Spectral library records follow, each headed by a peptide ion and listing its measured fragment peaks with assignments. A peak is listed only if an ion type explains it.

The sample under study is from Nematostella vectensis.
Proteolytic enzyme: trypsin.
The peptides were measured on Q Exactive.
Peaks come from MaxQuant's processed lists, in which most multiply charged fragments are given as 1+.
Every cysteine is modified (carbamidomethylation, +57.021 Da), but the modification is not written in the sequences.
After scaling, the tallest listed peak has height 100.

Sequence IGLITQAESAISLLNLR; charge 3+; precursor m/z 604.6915
143.118 : 4 a2
171.112 : 7 b2
173.128 : 8 internal IS-CO
175.119 : 9 y1
183.113 : 2 internal IS-H2O
185.128 : 3 internal AI
200.138 : 2 internal LN-CO
201.123 : 9 internal IS
228.134 : 8 internal LN
230.114 : 4 internal TQ
283.141 : 2 internal TQA-H2O
284.198 : 15 b3
301.153 : 3 internal TQA
369.284 : 3 a4
397.281 : 9 b4
402.247 : 22 y3
515.330 : 60 y4
626.387 : 3 b6
628.415 : 29 y5
697.420 : 11 b7
715.446 : 100 y6
828.531 : 25 y7
895.490 : 13 b9-H2O
899.570 : 4 y8
966.519 : 3 b10-H2O
986.594 : 12 y9
1186.669 : 2 y11
Confidence: 0.99

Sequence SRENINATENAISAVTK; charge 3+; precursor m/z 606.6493
129.102 : 100 y1-H2O
130.086 : 8 y1-NH3
147.112 : 9 y1
248.161 : 21 y2
347.228 : 11 y3
357.681 : 7 b6++
418.266 : 9 y4
487.226 : 24 b4
505.299 : 57 y5
591.779 : 6 b11-H2O++
592.272 : 7 b11-NH3++
600.781 : 19 b11++
601.300 : 15 y12-NH3++
618.383 : 49 y6
689.419 : 16 y7
714.350 : 38 b6
757.393 : 12 a7
785.386 : 31 b7
803.464 : 50 y8
868.423 : 14 b8-H2O
886.433 : 16 b8
915.477 : 8 y9-NH3
932.499 : 21 y9
997.468 : 9 b9-H2O
1015.482 : 14 b9
1033.548 : 8 y10
Confidence: 0.99

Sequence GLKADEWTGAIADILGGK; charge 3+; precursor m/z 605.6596
129.102 : 35 y1-H2O
130.086 : 4 y1-NH3
143.118 : 16 a2
147.113 : 7 y1
157.133 : 11 internal AI-CO
159.076 : 9 internal TG
159.092 : 33 imm W
171.113 : 8 b2
185.128 : 8 internal AI
201.123 : 5 internal DI-CO
204.134 : 8 y2
228.134 : 11 internal LGG
229.118 : 3 internal DI
230.113 : 5 internal TGA
242.150 : 4 internal GAI
261.156 : 39 y3
300.155 : 12 internal IAD
370.244 : 4 b4
374.240 : 30 y4
413.238 : 5 internal IADI
442.219 : 4 b8-H2O++
444.206 : 4 internal KADE
485.277 : 9 b5
487.324 : 19 y5
602.351 : 39 y6
614.315 : 18 b6
673.387 : 100 y7
772.396 : 6 a7
786.473 : 43 y8
800.391 : 16 b7
857.509 : 15 y9
901.438 : 6 b8
914.529 : 44 y10
940.457 : 8 b9-H2O
958.461 : 14 b9
1011.487 : 6 b10-H2O
1015.581 : 7 y11
1029.502 : 27 b10
Confidence: 0.99

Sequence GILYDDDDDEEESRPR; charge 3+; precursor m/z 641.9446
136.076 : 25 imm Y
143.118 : 23 a2
171.113 : 14 b2
175.119 : 4 y1
272.171 : 4 y2
284.197 : 5 b3
515.306 : 3 y4
624.255 : 11 y10++
811.806 : 2 y13-H2O++
902.432 : 11 y7
1017.461 : 16 y8
1132.488 : 12 y9
1362.541 : 32 y11
1477.563 : 62 y12
1640.627 : 100 y13
1753.711 : 56 y14
Confidence: 0.99